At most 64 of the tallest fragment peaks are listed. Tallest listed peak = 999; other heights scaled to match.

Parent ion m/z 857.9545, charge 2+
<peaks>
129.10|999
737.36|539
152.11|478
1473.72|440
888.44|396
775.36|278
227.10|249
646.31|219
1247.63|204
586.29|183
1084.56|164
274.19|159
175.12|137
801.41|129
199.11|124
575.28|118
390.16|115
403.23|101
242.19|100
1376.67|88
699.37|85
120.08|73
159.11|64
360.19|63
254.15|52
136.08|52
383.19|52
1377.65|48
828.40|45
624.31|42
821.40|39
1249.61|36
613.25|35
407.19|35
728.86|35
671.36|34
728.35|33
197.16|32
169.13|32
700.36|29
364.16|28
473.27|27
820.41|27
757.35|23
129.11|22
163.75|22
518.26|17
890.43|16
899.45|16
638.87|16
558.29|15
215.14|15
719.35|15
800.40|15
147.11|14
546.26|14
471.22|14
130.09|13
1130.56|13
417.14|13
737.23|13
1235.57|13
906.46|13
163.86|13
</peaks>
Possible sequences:
* IKPEYK(cr)LEAGDEVR (prob. 99%)
Mods: crotonylation on K6
Theoretical neutral mass: 1713.8938 Da
Mass error: +0.4 ppm
Matched intensity: 63%
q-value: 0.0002
Order taken from the database: none
Matched peaks:
129.11	imm(R)
136.08	imm(Y)
175.12	y1
199.11	int(PE-CO)
227.10	int(PE)
242.19	b2
274.19	y2
360.19	int(YK(cr))
390.16	int(PEY)
403.23	y3
473.27	int(YK(cr)L)
518.26	y4
575.28	y5
586.29	int(PEYK(cr))
624.31	y10²⁺
646.31	y6
699.37	int(PEYK(cr)L)
728.35	y12-H2O²⁺
728.86	y12-NH3²⁺
737.36	y12²⁺
757.35	y7-H2O
775.36	y7
801.41	y13²⁺
888.44	y8
1084.56	y9
1247.63	y10
1376.67	y11
1473.72	y12

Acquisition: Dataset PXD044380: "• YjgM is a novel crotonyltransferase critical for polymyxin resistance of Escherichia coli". Sampled organism(s): Escherichia coli. Whole-cell protein digested with trypsin; crotonyl-lysine peptides enriched with anti-crotonyl resin; nanoLC on a 15 cm C18 column with a 40 min gradient; NSI Q Exactive Plus MS/MS. Sample details: material: whole-cell protein; genotype: wild type; extract: crotonyl-lysine peptide enrichment. Digestion was done with trypsin. Tandem mass spectra were obtained by HCD.